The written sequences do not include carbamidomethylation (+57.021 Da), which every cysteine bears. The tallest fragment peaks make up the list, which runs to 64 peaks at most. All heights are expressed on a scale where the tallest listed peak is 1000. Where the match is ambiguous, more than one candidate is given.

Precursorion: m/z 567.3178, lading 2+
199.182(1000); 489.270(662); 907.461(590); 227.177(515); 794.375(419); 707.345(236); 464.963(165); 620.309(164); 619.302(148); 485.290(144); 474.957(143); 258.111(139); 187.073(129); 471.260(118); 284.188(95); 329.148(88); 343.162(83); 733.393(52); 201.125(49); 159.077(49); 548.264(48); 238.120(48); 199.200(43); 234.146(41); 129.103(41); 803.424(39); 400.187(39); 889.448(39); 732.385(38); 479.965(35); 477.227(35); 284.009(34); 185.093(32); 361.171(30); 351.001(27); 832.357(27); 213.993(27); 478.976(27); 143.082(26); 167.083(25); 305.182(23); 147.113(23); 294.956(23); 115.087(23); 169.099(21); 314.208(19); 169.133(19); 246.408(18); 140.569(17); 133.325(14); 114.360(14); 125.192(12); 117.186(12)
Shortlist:
1. ILLSSMPSASK - 0.99
PTMs: none
Formula: C49H88N12O16S
Calculated mass: 1132.6162 Da
Matched intensity: 70%
Species: Homo sapiens
Marked peaks:
199.182(1000) = a2; 489.270(662) = y5; 907.461(590) = y9; 227.177(515) = b2; 794.375(419) = y8; 707.345(236) = y7; 464.963(165) = ?; 620.309(164) = y6; 619.302(148) = ?; 485.290(144) = ?; 474.957(143) = ?; 258.111(139) = ?; 187.073(129) = ?; 471.260(118) = y5-H2O; 284.188(95) = ?; 329.148(88) = ?; 343.162(83) = int. PSAS; 733.393(52) = ?; 201.125(49) = int. LS; 159.077(49) = int. SA; 548.264(48) = ?; 238.120(48) = ?; 199.200(43) = ?; 234.146(41) = y2; 129.103(41) = y1-H2O; 803.424(39) = ?; 400.187(39) = ?; 889.448(39) = y9-H2O; 732.385(38) = ?; 479.965(35) = ?; 477.227(35) = ?; 284.009(34) = ?; 185.093(32) = int. PS; 361.171(30) = ?; 351.001(27) = ?; 832.357(27) = ?; 213.993(27) = ?; 478.976(27) = ?; 143.082(26) = ?; 167.083(25) = int. PS-H2O; 305.182(23) = y3; 147.113(23) = y1; 294.956(23) = ?; 115.087(23) = ?; 169.099(21) = ?; 314.208(19) = int. LLS; 169.133(19) = ?; 246.408(18) = ?; 140.569(17) = ?; 133.325(14) = ?; 114.360(14) = ?; 125.192(12) = ?; 117.186(12) = ?

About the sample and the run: Sampled organism(s): Homo sapiens. Protease used: trypsin. Fragmentation | HCD.